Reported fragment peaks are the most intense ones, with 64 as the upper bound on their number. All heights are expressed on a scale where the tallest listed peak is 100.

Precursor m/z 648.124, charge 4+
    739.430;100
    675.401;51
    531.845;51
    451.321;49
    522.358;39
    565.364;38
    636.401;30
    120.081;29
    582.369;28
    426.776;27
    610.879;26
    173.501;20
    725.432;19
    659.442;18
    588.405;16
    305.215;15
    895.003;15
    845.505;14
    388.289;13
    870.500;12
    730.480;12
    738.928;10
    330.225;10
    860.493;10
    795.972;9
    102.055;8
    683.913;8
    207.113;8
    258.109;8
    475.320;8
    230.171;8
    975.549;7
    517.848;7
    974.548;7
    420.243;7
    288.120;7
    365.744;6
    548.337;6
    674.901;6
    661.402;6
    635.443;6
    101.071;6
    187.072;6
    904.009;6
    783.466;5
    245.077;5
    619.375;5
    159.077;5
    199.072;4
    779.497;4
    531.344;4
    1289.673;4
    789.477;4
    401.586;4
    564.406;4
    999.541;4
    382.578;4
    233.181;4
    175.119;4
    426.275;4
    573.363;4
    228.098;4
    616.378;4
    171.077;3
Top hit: (tmtpro)-DK(tmtpro)PITGEQIESFANK(tmtpro)
How sure: 99%
Mods: a TMTpro tag on the N-terminus, a TMTpro tag on K2 and a TMTpro tag on K15 | Calculated mass: 2588.4632 Da | Intensity explained: 65% | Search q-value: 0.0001 | Organism: Mus musculus | Observed mass: 2588.467 Da | Order not fixed by the main ion series: P3-I4
Fragment annotation: 451.321 = y1 | 565.364 = y2 | 636.401 = y3 | 783.466 = y4 | 870.500 = y5 | 999.541 = y6 | 420.243 = b1 | 426.776 = b2^2 | 531.845 = b4^2 | 582.369 = b5^2 | 610.879 = b6^2 | 675.401 = b7^2 | 739.430 = b8^2 | 795.972 = b9^2 | 860.493 = b10^2 | 904.009 = b11^2 | 548.337 = y2-NH3 | 619.375 = y3-NH3 | 573.363 = b5-H2O^2 | 895.003 = b11-H2O^2 | 159.077 = internal TG | 187.072 = internal GE | 258.109 = internal EQ | 288.120 = internal TGE | 101.071 = immonium Q | 102.055 = immonium E | 120.081 = immonium F | 305.215 = whole tag

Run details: Origin (species): Mus musculus. Protein cleavage by trypsin. Mass spectrometer: Orbitrap Fusion. Fragmentation method: HCD.